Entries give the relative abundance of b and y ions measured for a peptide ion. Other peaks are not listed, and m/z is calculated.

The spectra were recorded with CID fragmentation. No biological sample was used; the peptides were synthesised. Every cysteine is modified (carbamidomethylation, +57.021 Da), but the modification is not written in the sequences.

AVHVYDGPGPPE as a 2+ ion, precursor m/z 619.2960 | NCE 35
245.1132 477 y2+
308.1717 45 b3+
342.1660 477 y3+
343.1689 68 b6++
371.6796 11 b7++
399.1874 57 y4+
407.2401 102 b4+
420.2060 11 b8++
448.7167 23 b9++
496.2402 238 y5+
497.2431 148 b10++
534.2433 79 y10++
545.7695 295 b11++
553.2617 352 y6+
570.3035 999 b5+
583.7775 170 y11++
668.2886 193 y7+
685.3304 284 b6+
742.3519 340 b7+
831.3519 136 y8+
839.4046 68 b8+
896.4261 568 b9+
930.4203 23 y9+
993.4789 272 b10+
1090.5316 23 b11+

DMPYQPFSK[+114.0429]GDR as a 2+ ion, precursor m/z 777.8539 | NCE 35
347.1674 10 y3+
507.1908 10 b4+
524.7621 20 y8++
589.3052 20 y4+
606.2938 10 y9++
635.2494 80 b5+
654.8202 999 y10++
676.3373 30 y5+
720.3405 170 y11++
823.4057 10 y6+
920.4584 430 y7+
1048.5171 60 y8+
1208.5405 10 b9+
1211.5803 20 y9+
1308.6332 20 y10+

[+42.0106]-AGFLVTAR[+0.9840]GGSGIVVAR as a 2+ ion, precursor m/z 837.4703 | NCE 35
246.1561 20 y2+
318.1448 60 b3+
345.2245 80 y3+
430.2372 40 b8++
431.2289 80 b4+
444.2929 120 y4+
522.3015 10 y11++
530.2973 110 b5+
530.7747 20 b11++
557.3770 50 y5+
559.2855 10 b12++
614.3984 110 y6+
615.8275 30 b13++
631.3450 40 b6+
665.3617 30 b14++
678.9016 30 y14++
701.4304 80 y7+
702.3821 120 b7+
714.8959 30 b15++
752.4357 50 y15++
758.4519 130 y8+
780.9465 80 y16++
815.4734 999 y9+
859.4672 10 b8+
916.4887 40 b9+
972.5585 130 y10+
973.5101 60 b10+
1043.5956 110 y11+
1060.5422 30 b11+
1117.5636 20 b12+
1144.6433 120 y12+
1230.6477 100 b13+
1243.7117 40 y13+
1329.7162 80 b14+
1356.7958 10 y14+
1428.7845 110 b15+
1499.8217 30 b16+

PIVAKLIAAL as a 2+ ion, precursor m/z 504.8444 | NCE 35
203.1390 60 y2+
211.1441 270 b2+
274.1761 40 y3+
310.2125 110 b3+
368.2600 30 b7++
381.2496 70 b4+
387.2602 30 y4+
399.7760 40 y8++
403.7786 60 b8++
439.2971 380 b9++
456.3181 20 y9++
622.4286 50 b6+
628.4392 90 y6+
699.4763 280 y7+
735.5127 200 b7+
798.5447 999 y8+
806.5499 150 b8+
877.5870 180 b9+
911.6288 50 y9+

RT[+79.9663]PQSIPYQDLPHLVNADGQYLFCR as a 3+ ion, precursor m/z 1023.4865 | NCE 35
335.1496 30 y2+
338.1224 280 b2+
482.2180 70 y3+
563.2338 70 b4+
576.2659 10 b9++
595.3021 60 y4+
633.7794 40 b10++
650.2657 40 b5+
671.8141 10 y11++
690.3214 20 b11++
728.3561 30 y12++
758.3654 200 y5+
763.3499 60 b6+
796.8856 280 y13++
807.3773 100 b13++
845.4119 270 y14++
860.4026 50 b7+
863.9193 220 b14++
886.4240 40 y6+
901.9540 310 y15++
913.4535 220 b15++
943.4454 659 y7+
959.4674 50 y16++
970.4749 50 b16++
1005.9935 180 b17++
1058.4724 170 y8+
1063.5070 200 b18++
1092.0177 10 b19++
1129.5095 160 y9+
1151.5245 60 b9+
1153.5548 619 y19++
1156.0470 30 b20++
1210.0968 70 y20++
1237.5786 40 b21++
1243.5525 460 y10+
1253.6128 110 y21++
1266.5514 260 b10+
1294.1207 10 b22++
1317.6421 10 y22++
1342.6208 380 y11+
1366.1685 999 y23++
1367.6549 899 b23++
1379.6355 180 b11+
1447.6702 60 b24++
1455.7050 170 y12+
1456.6755 140 y24++
1476.6882 20 b12+
1592.7638 40 y13+
1689.8165 150 y14+
1802.9006 50 y15+

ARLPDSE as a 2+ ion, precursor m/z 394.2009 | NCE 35
148.0604 411 y1+
228.1455 235 b2+
235.0925 646 y2+
320.6743 235 b6++
341.2296 588 b3+
358.6823 59 y6++
438.2823 59 b4+
447.1722 294 y4+
553.3093 940 b5+
560.2562 353 y5+
640.3413 999 b6+

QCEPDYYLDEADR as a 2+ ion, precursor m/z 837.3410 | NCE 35
289.0965 50 b2+
290.1459 60 y2+
361.1830 110 y3+
418.1391 140 b3+
490.2256 280 y4+
515.1918 10 b4+
580.2487 10 y9++
605.2526 619 y5+
628.7751 709 y10++
630.2188 70 b5+
693.2964 50 y11++
718.3366 769 y6+
773.3118 120 y12++
793.2821 110 b6+
881.4000 999 y7+
956.3455 40 b7+
1044.4633 330 y8+
1069.4296 50 b8+
1159.4902 80 y9+
1184.4564 40 b9+
1256.5430 889 y10+
1313.4990 20 b10+
1384.5361 10 b11+
1385.5856 190 y11+
1499.5631 40 b12+